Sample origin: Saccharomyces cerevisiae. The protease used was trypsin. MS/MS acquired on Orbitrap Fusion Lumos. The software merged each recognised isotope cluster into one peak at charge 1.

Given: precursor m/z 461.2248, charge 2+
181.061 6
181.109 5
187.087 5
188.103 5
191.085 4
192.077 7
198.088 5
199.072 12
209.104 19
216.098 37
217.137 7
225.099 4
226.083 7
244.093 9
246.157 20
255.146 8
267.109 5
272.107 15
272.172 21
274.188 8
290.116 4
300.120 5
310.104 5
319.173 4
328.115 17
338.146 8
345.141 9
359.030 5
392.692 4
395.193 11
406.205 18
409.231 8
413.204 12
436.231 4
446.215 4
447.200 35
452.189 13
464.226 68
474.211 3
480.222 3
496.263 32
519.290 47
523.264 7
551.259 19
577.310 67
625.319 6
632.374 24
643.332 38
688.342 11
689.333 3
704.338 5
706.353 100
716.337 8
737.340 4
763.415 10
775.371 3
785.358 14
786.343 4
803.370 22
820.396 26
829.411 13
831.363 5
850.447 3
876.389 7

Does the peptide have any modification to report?
Yes. Modification entry: dioxidation on W5.

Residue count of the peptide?
Residue count: 7.

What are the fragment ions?
  246.157 y2 +AR
  464.226 y3 +W(+31.99)
  577.310 y4 +L
  706.353 y5 +E
  820.396 y6 +N
  216.098 b2 +TN
  345.141 b3 +E
  446.215 y3-H2O
  447.200 y3-NH3
  688.342 y5-H2O
  689.333 y5-NH3
  803.370 y6-NH3
  198.088 b2-H2O
  199.072 b2-NH3
  328.115 b3-NH3
  188.103 a2
  226.083 internal NE-H2O
  244.093 internal NE
  290.116 internal W(+31.99)A

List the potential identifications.
1. TNELW(+31.99)AR [probable]

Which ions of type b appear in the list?
b2 and b3.

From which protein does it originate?
Nucleoporin NUP57 (NUP57, P48837), residues 456 to 462.

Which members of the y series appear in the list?
y2, y3, y4, y5 and y6.

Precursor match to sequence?
The error is -0.2 ppm relative to the theoretical m/z of 461.2249.